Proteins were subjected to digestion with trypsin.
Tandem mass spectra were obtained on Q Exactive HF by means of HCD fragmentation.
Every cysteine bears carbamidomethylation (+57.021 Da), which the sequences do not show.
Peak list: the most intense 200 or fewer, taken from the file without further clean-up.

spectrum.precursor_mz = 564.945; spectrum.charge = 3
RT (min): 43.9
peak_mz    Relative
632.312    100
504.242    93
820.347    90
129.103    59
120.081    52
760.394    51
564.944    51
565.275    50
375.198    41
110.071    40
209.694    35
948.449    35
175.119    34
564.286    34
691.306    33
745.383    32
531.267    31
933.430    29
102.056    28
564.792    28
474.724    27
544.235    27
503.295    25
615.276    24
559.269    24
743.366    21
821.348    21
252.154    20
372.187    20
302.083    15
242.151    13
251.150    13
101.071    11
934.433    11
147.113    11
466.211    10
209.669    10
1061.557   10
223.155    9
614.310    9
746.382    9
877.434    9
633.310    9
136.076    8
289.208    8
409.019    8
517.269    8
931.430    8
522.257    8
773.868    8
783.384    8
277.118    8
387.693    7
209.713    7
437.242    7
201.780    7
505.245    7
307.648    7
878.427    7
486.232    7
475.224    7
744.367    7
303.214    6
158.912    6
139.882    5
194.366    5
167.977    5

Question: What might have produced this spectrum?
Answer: {"EREEFELQEAERK": "99%"}

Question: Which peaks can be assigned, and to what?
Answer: 101.07 immonium Q | 102.06 a1+ | 120.08 immonium F | 129.10 y1-H2O+ | 147.11 y1+ | 252.15 y4++ | 303.21 y2+ | 372.19 y6-NH3++ | 437.24 y7++ | 486.23 EAER internal | 503.30 y4+ | 544.24 b4+ | 559.27 parent-NH3+++ | 564.94 parent+++ | 565.28 parent+++ isotope | 691.31 b5+ | 743.37 y6-NH3+ | 744.37 y6-NH3+ isotope | 760.39 y6+ | 773.87 b12++ | 820.35 b6+ | 821.35 b6+ isotope | 933.43 b7+ | 934.43 b7+ isotope

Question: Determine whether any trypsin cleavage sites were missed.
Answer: 2, located after R2 and R12.

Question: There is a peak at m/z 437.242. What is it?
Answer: The annotation at m/z 437.242 is y7++, which stands for the last 7 residues (LQEAERK), charge 2+.

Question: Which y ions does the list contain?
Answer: y1, y2, y4, y6 and y7.